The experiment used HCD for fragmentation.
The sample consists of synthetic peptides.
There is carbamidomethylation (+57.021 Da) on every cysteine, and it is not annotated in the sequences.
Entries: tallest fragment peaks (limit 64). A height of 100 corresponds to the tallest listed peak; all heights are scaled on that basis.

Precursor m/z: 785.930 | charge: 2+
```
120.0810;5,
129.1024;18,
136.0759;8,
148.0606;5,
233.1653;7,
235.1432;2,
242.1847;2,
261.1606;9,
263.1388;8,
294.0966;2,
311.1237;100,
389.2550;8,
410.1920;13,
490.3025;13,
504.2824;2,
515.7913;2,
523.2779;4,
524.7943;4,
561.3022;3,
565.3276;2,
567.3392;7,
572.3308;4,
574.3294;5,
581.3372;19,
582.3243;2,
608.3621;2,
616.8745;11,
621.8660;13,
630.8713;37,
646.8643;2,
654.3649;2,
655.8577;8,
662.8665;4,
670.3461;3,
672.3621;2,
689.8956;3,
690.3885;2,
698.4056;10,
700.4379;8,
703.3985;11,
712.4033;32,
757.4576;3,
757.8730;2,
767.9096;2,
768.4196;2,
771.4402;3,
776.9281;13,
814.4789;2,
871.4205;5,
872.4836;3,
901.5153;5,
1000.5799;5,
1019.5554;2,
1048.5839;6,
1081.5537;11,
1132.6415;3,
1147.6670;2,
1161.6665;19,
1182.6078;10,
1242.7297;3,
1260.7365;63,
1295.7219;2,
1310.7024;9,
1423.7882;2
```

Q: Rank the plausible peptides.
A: FLKTPLGGSFLVYE
Est. probability: 99%

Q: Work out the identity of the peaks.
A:
m/z 120.08: imm F
m/z 136.08: imm Y
m/z 148.06: y1
m/z 233.17: a2
m/z 235.14: internal-VY-CO
m/z 242.18: internal-LK
m/z 261.16: b2
m/z 263.14: internal-VY
m/z 311.12: y2
m/z 389.26: b3
m/z 410.19: y3
m/z 490.30: b4
m/z 515.79: b10-H2O²⁺
m/z 523.28: y4
m/z 524.79: b10²⁺
m/z 572.33: b11-H2O²⁺
m/z 581.34: b11²⁺
m/z 621.87: b12-H2O²⁺
m/z 630.87: b12²⁺
m/z 655.86: y12²⁺
m/z 670.35: y5
m/z 700.44: b6
m/z 703.40: b13-H2O²⁺
m/z 712.40: b13²⁺
m/z 757.46: b7
m/z 776.93: prec-H2O²⁺
m/z 814.48: b8
m/z 871.42: y8
m/z 901.52: b9
m/z 1048.58: b10
m/z 1081.55: y10
m/z 1161.67: b11
m/z 1182.61: y11
m/z 1242.73: b12-H2O
m/z 1260.74: b12
m/z 1310.70: y12
m/z 1423.79: b13